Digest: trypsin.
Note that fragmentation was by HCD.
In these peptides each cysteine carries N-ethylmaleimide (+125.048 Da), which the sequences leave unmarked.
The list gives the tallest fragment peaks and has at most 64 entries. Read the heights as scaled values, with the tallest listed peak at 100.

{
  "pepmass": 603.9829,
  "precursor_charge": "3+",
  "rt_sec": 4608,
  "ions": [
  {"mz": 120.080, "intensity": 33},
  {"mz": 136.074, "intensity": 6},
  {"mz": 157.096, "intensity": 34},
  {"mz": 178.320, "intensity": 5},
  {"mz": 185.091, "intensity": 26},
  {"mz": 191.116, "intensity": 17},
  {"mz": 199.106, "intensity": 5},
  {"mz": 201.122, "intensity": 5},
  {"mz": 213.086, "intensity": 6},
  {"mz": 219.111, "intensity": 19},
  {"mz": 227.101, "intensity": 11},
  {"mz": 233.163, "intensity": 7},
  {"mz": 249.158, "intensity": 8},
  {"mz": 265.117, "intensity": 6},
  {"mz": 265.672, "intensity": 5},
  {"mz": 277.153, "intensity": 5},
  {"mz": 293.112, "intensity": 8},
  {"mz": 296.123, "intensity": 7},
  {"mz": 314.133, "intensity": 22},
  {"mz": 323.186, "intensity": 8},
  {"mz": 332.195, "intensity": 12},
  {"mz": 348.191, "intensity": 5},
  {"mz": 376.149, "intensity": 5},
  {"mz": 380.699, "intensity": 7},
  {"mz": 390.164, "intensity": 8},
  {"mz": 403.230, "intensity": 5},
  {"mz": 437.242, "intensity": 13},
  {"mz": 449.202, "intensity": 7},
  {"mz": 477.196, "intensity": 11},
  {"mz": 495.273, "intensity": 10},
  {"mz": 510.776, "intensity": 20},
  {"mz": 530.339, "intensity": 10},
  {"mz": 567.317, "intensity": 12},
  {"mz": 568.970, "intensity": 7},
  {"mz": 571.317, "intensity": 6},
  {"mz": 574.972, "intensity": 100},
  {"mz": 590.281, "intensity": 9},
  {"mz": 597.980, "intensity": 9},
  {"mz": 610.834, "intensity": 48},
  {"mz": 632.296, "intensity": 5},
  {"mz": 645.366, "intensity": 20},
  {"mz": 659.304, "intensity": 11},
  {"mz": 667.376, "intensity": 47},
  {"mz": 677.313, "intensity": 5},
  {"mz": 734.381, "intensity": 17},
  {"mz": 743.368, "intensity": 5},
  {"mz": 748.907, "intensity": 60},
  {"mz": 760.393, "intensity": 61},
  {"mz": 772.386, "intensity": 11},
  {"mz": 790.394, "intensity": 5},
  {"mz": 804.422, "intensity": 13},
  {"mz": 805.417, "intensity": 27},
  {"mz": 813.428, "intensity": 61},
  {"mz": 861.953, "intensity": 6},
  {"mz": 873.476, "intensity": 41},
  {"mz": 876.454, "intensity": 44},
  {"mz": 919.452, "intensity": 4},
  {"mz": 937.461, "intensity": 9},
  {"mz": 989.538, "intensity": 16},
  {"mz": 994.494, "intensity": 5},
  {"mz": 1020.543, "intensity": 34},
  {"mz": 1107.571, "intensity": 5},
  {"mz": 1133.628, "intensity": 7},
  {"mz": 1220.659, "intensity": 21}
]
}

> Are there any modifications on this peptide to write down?
None to report.

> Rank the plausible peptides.
SPEYISLFIDDNLRK, probability 99%

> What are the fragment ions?
y14^3+ (574.97), y6 (760.39), y13^2+ (813.43), y12^2+ (748.91), y10^2+ (610.83), y11^2+ (667.38), y7 (873.48), a2 (157.10), y8 (1020.54), imm. F (120.08), b2 (185.09), b3 (314.13), y10 (1220.66), y5 (645.37), y8^2+ (510.78), y7^2+ (437.24), y13-18^2+ (804.42), y9^2+ (567.32), b4 (477.20), b6-18 (659.30), int PE (227.10), b7-18 (772.39), y4 (530.34), parent-18^3+ (597.98), b8 (937.46), b5 (590.28), int YI-28 (249.16), y5^2+ (323.19), int PEY (390.16), int EY (293.11), b3-18 (296.12), a4 (449.20), y6^2+ (380.70), y9 (1133.63), y14^2+ (861.95), imm. Y (136.07), int EY-28 (265.12), b7 (790.39), b6 (677.31), y4^2+ (265.67), y6-17 (743.37), int SLF (348.19), int IS (201.12), int PE-28 (199.11), int YI (277.15), b8-18 (919.45)